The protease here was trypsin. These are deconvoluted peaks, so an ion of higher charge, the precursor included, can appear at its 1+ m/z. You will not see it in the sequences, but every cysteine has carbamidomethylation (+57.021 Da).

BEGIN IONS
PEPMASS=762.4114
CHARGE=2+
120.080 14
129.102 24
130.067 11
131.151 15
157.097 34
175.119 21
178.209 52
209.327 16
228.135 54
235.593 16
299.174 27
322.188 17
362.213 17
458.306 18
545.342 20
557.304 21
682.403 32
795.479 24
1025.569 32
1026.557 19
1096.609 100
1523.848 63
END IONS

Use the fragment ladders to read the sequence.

Precursor m/z 762.4114, charge 2+, neutral mass 1522.808 Da.

y series (read from the C-terminus; start 19.018, water plus a proton):
y1 175.119: +156.101 = R
y(n) 458.306: +283.187 = a stretch that the mass alone does not identify
y(n) 545.342: +87.036 = S
y(n) 682.403: +137.061 = H
y(n) 795.479: +113.076 = L/I
y(n) 1025.569: +230.090 = a gap that may be E + T, or M + V (this step gives no order)
y(n) 1096.609: +71.040 = A
Taking the last y ion from MH+ leaves 427.21 = a stretch that the mass alone does not identify

b series, read from the N-terminus, starting from a proton (1.007):
b(n) 157.097: +156.090 = a gap that may be R, or G + V (this step gives no order)
b(n) 228.135: +71.038 = A
b(n) 299.174: +71.039 = A

Across the two ladders, b 299.174 to the complement of y 1096.609: 129.04 = E

Reading, N- to C-terminus: <156.090>AAEA<230.090>LHS<283.187>R (unresolved stretches are given as masses). L = Leu or Ile.

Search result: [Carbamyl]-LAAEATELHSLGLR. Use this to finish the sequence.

156.090 = [Carbamyl]-L (calculated 156.090)
230.090 = TE (calculated 230.090)
283.187 = LGL (calculated 283.190)
Total: 1522.810 Da calculated, 1522.808 Da from the precursor.

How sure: fairly high, 85%
Annotated peaks:
| m/z | ion |
|---|---|
| 129.102 | a1+ |
| 157.097 | b1+ |
| 175.119 | y1+ |
| 228.135 | b2+ |
| 299.174 | b3+ |
| 458.306 | y4+ |
| 545.342 | y5+ |
| 682.403 | y6+ |
| 795.479 | y7+ |
| 1025.569 | y9+ |
| 1096.609 | y10+ |